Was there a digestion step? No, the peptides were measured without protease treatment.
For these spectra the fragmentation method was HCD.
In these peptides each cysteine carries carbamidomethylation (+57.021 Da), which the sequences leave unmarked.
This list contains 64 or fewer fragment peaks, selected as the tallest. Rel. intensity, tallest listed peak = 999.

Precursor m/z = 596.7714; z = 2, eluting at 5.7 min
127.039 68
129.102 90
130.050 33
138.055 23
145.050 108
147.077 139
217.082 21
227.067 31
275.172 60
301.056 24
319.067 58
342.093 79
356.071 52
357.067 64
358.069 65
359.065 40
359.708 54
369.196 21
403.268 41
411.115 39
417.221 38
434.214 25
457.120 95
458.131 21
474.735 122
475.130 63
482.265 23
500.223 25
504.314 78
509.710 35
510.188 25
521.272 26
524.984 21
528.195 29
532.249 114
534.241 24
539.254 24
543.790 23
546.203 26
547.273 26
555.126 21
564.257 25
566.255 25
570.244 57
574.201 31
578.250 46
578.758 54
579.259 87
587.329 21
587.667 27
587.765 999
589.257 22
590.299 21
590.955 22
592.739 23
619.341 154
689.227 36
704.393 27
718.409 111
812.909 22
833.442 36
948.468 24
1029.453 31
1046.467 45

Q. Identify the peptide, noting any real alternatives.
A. EDDDVDTKKQ
Assignment confidence: 0.99

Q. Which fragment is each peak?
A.
147.077 → y1+
275.172 → y2+
403.268 → y3+
504.314 → y4+
619.341 → y5+
718.409 → y6+
359.708 → y6++
833.442 → y7+
417.221 → y7++
948.468 → y8+
474.735 → y8++
532.249 → y9++
475.130 → b4+
574.201 → b5+
689.227 → b6+
1046.467 → b9+
130.050 → y1-NH3+
227.067 → b2-H2O+
342.093 → b3-H2O+
457.120 → b4-H2O+
217.082 → a2+
546.203 → a5+
587.765 → precursor-H2O++
458.131 → b4-H2O+ isotope